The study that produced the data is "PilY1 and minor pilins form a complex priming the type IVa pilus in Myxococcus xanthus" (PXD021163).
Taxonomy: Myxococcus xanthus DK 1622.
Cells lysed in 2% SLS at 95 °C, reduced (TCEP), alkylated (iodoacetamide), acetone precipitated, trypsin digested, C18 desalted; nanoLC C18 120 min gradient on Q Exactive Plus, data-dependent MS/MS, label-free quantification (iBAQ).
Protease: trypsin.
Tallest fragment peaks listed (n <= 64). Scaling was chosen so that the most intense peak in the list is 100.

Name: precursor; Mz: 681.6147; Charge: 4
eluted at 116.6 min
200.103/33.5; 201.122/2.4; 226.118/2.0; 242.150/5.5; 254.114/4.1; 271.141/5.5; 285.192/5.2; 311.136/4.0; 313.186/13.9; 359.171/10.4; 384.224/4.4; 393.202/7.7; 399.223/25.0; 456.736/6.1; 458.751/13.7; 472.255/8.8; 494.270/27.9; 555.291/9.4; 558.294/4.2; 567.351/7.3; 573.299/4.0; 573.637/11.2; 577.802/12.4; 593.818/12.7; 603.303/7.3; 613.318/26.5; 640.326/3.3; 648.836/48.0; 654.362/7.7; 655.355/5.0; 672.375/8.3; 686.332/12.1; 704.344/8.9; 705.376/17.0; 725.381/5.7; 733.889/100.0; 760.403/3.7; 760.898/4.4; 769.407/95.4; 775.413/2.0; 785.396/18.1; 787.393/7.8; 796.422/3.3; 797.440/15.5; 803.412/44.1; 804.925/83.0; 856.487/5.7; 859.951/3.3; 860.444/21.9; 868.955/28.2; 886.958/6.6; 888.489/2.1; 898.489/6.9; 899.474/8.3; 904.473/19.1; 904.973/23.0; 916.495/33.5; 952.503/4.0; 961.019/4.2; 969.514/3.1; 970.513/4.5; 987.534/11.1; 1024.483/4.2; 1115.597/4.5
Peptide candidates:
  MPFNLTVLAQAAGLAALEDTEHVRR (probable, 90%)
  PMFNLTVLAQAAGLAALEDTEHVRR (outside chance, 10%)
Two adjacent residues could be the other way round.
PTMs: none; Molecular formula: C119H195N35O36S; Calculated monoisotopic mass: 2722.4225 Da; Share of listed intensity explained: 85%; Bond coverage: 14 of 24; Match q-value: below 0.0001; Protein: Histidinol-phosphate aminotransferase (hisC, Q1D556); Residues: 252-276; Protein's organism: Myxococcus xanthus
Annotated peaks (top candidate):
733.889	y13^2+
769.407	y14^2+
804.925	y15^2+
648.836	y11^2+
803.412	b7
200.103	internal-AQ
916.495	b8
868.955	y16^2+
613.318	y10^2+
399.223	y6^2+
904.973	y17^2+ 13C
860.444	y16-NH3^2+
904.473	y17^2+
785.396	b7-H2O
705.376	y12^2+
797.440	y6
313.186	internal-LAQ
577.802	y9^2+
686.332	b6-H2O
987.534	b9
359.171	internal-PFN
704.344	b6
472.255	internal-PFNL
672.375	internal-PFNLTV
899.474	b8-NH3
567.351	y4
898.489	b8-H2O
456.736	y7^2+
725.381	y13-NH3^2+
271.141	internal-AQA
242.150	internal-AGL
970.513	b9-NH3
1115.597	b10
760.898	y14-NH3^2+
384.224	internal-LAQA
1024.483	y8-NH3
961.019	y18^2+
952.503	y18-NH3^2+
573.299	internal-PFNLT
760.403	y14-H2O^2+
859.951	y16-H2O^2+
640.326	y11-NH3^2+
969.514	b9-H2O
201.122	internal-TV
775.413	a7